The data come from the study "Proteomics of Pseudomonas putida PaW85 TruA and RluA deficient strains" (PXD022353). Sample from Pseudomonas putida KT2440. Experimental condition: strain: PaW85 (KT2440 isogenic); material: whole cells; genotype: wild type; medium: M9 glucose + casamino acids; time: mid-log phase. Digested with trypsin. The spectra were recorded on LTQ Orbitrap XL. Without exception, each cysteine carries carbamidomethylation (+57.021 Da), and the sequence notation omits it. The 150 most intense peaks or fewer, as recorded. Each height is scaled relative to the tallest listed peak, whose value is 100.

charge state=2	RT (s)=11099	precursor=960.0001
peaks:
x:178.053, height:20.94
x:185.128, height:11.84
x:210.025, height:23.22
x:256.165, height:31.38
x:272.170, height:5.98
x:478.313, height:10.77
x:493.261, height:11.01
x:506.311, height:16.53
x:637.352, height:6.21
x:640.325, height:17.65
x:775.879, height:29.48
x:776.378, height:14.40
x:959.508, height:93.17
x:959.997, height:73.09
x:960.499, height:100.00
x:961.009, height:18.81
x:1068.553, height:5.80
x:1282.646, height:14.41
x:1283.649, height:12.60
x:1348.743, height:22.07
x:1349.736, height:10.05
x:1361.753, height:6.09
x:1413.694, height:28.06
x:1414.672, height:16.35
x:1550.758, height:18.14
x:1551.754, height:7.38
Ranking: {"ALALHMDVDTLVFTGSTK": "90%"}
Mods: none
Molecular formula: C85H139N21O27S
Calculated mass: 1917.9870 Da
Mass error: -0.7 ppm
Share of listed intensity explained: 68%
Backbone bonds with an ion: 8 of 17
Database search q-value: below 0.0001
Source protein: 4-guanidinobutyraldehyde dehydrogenase (kauB, Q88CA3)
Protein positions: 230-247
Peak assignments: 960.50 is precursor²⁺ isotope, 960.00 is precursor²⁺, 256.17 is b_3, 775.88 is y_14²⁺, 1413.69 is y_13, 961.01 is precursor²⁺ 2nd isotope, 1550.76 is y_14, 640.33 is y_6, 506.31 is b_5, 1282.65 is y_12, 776.38 is y_14²⁺ isotope, 1283.65 is y_12 isotope, 185.13 is b_2, 493.26 is y_5, 478.31 is a_5, 1551.75 is y_14 isotope, 637.35 is b_6, 1068.55 is y_10